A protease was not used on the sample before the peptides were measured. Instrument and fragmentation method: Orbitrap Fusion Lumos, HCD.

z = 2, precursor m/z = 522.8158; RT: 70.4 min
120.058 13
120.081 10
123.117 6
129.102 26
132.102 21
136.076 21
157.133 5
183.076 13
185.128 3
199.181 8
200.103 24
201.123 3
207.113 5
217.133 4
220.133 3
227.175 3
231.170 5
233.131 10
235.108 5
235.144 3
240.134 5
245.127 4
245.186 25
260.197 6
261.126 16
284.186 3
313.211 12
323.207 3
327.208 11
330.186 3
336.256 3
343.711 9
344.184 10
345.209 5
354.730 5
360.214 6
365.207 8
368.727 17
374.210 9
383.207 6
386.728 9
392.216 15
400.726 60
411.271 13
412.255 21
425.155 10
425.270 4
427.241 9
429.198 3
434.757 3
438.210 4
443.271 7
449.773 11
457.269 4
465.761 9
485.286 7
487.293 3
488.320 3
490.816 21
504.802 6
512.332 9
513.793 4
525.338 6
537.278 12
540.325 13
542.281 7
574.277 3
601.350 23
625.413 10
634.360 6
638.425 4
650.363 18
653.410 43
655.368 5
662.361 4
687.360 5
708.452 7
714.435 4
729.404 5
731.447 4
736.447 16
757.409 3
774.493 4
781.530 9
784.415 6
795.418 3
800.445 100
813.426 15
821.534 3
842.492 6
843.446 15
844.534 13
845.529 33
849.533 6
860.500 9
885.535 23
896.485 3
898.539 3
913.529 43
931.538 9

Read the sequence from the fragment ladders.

From precursor m/z 522.8158 and charge 2+, the neutral mass comes to 1043.617 Da.

y series | from C-terminus | start H2O + H+ (19.018):
y1 132.102: +113.084 = L/I
y2 245.186: +113.084 = L/I
y ion 774.493: +529.307 = a gap of unknown composition
y ion 845.529: +71.036 = A
MH+ minus the last y ion: 199.10 = a gap that fits A + Q (order open)

b series, read from the N-terminus, beginning at a proton (1.007):
b2 200.103: +199.096 = a gap that fits A + Q (order open)
b4 427.241: +227.138 = a gap that fits A + R, or L/I + N, or Q + V (order open)
b5 540.325: +113.084 = L/I
b6 653.410: +113.085 = L/I
b7 800.445: +147.035 = M(+15.99)
b8 913.529: +113.084 = L/I
Subtract the last b ion from the whole peptide (MH+, less water): 113.08 = L/I

Across the two ladders, b 427.241 to the complement of y 774.493: 156.10 = R

Together the steps give [199.096 Da]ARLLM(+15.99)LL, with each open stretch written as its mass. I and L are not distinguished.

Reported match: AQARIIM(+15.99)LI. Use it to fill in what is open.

AQ weighs 199.096, for the gap of 199.096.
Total: 1043.616 Da calculated, 1043.617 Da from the precursor.

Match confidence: very strong, 99%
Ions assigned: b7 = 800.445, b7^2 = 400.726, b8 = 913.529, b6 = 653.410, y7 = 845.529, y2 = 245.186, b2 = 200.103, a8 = 885.535, parent-CH4SO^2 = 490.816, y1 = 132.102, b7-CH4SO = 736.447, b2-NH3 = 183.076, b5 = 540.325, b6^2 = 327.208, a6 = 625.413, a5 = 512.332, y7-CH4SO = 781.530, b4 = 427.241, y3-H2O = 374.210, b8-CH4SO = 849.533, b8^2 = 457.269, y6 = 774.493, y8^2 = 487.293, y2-H2O = 227.175
Probably co-isolated: FPYILPPKA/2 at m/z 523.31, with b2 = 245.127, y4 = 412.255, y5 = 525.338, b5 = 634.360, y6 = 638.425, y8 = 898.539